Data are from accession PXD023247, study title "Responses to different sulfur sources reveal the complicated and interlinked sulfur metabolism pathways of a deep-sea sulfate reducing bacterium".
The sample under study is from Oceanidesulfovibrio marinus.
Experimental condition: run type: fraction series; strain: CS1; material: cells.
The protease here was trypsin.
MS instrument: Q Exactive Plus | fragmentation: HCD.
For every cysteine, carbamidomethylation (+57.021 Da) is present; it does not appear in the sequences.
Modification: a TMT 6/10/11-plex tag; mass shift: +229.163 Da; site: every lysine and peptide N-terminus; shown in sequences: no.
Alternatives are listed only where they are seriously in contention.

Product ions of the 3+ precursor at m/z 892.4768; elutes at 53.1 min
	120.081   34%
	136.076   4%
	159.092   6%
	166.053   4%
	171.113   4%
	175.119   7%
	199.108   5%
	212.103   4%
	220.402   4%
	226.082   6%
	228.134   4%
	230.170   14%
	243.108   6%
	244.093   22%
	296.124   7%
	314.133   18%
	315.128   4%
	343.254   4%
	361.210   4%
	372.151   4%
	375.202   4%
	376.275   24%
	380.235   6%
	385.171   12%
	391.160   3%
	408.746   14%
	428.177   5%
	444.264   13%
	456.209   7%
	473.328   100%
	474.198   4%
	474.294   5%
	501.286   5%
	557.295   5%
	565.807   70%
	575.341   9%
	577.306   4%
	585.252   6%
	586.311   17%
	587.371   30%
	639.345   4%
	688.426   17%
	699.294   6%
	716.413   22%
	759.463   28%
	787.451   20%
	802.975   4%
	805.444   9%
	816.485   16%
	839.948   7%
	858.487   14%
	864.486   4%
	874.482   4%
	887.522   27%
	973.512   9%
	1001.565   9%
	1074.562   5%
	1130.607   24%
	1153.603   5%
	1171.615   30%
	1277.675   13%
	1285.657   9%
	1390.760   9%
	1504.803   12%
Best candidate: MLTLAGANEFLNPTDAAENPK [99%]
Mods: only the fixed ones; Error: +1.6 ppm; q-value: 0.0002; Neutral mass: 2674.409 Da; Order not fixed by the main ion series: none
Ion assignments:
| m/z | ion |
|---|---|
| 376.275 | y1 |
| 473.328 | y2 |
| 587.371 | y3 |
| 716.413 | y4 |
| 787.451 | y5 |
| 858.487 | y6 |
| 973.512 | y7 |
| 1074.562 | y8 |
| 1171.615 | y9 |
| 586.311 | y9 2+ |
| 1285.657 | y10 |
| 361.210 | b1 |
| 474.294 | b2 |
| 575.341 | b3 |
| 688.426 | b4 |
| 759.463 | b5 |
| 816.485 | b6 |
| 887.522 | b7 |
| 1001.565 | b8 |
| 1130.607 | b9 |
| 1277.675 | b10 |
| 1390.760 | b11 |
| 1504.803 | b12 |
| 1153.603 | y9-H2O |
| 577.306 | y9-H2O 2+ |
| 171.113 | int. PT-CO |
| 199.108 | int. PT |
| 212.103 | int. NP |
| 226.082 | int. NE-H2O |
| 228.134 | int. LN |
| 243.108 | int. GAN |
| 244.093 | int. NE |
| 296.124 | int. PTD-H2O |
| 314.133 | int. PTD |
| 315.128 | int. ANE |
| 372.151 | int. GANE |
| 375.202 | int. FLN |
| 385.171 | int. PTDA |
| 391.160 | int. NEF |
| 428.177 | int. NPTD |
| 456.209 | int. PTDAA |
| 585.252 | int. PTDAAE |
| 120.081 | imm(F) |
| 230.170 | tag ion |